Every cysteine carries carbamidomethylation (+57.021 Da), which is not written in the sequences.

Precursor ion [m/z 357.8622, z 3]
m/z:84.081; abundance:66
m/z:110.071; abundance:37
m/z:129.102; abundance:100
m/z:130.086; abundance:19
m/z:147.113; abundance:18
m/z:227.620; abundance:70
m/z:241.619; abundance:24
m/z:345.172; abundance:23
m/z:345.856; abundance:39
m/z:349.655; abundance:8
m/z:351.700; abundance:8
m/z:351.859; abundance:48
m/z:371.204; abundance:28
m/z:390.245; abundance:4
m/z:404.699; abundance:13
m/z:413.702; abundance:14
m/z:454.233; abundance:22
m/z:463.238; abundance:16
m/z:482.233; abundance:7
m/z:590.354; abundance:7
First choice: RMGHTDKVK 0.99
Modifications: none
Monoisotopic mass: 1070.5655 Da
Bonds covered: 5 of 8
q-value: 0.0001
Protein: Cell division coordinator CpoB (cpoB, P0A130)
Organism: Pseudomonas putida
Interpreted peaks:
y1-H2O: 129.102
Imm-K-NH3: 84.081
precursor-H2O^3+: 351.859
Imm-H: 110.071
b4^2+: 241.619
b3: 345.172
b8-H2O^2+: 454.233
y1-NH3: 130.086
y1: 147.113
b8^2+: 463.238
b7^2+: 413.702
b7-H2O^2+: 404.699
b6^2+: 349.655
b4: 482.233
y5: 590.354

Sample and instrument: Source organism: Pseudomonas putida KT2440. Experimental condition: strain: PaW85 (KT2440 isogenic); material: whole cells; genotype: truA deletion; medium: M9 glucose + casamino acids; time: mid-log phase. The proteins underwent trypsin digestion. Acquisition was done on LTQ Orbitrap XL.